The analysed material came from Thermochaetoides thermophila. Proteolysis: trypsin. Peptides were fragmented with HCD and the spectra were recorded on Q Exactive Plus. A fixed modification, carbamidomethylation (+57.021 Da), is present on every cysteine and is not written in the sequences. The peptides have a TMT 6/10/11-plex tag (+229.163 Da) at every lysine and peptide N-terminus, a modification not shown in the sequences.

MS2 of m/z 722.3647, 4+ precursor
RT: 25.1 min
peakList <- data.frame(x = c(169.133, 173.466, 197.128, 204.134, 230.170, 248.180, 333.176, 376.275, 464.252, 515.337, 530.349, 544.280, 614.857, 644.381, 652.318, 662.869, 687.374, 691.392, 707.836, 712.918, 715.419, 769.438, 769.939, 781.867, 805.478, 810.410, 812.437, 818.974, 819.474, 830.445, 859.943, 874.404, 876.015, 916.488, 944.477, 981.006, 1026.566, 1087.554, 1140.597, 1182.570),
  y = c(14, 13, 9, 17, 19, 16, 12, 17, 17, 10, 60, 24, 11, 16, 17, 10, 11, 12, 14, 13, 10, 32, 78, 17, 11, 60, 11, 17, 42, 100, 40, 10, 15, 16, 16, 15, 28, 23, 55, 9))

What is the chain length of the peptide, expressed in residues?
Length: 22 residues.

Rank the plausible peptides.
ATIEADPVLNAMQSEPYCHPGK (confident, 99%)

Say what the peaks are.
169.133 int. PV-CO, 197.128 int. PV, 230.170 tag ion, 376.275 y1, 515.337 b3, 530.349 y3, 544.280 y7^2+, 644.381 b4, 652.318 y9^2+, 707.836 y10-NH3^2+, 715.419 b5, 781.867 y11^2+, 810.410 y5-NH3, 812.437 b6-H2O, 830.445 b6, 874.404 y13^2+, 1026.566 b8, 1087.554 y7

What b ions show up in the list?
b3, b4, b5, b6 and b8.

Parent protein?
Uncharacterized protein (CTHT_0003710, G0RZP6, Chaetomium thermophilum), residues 267 to 288.

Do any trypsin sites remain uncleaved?
There are none.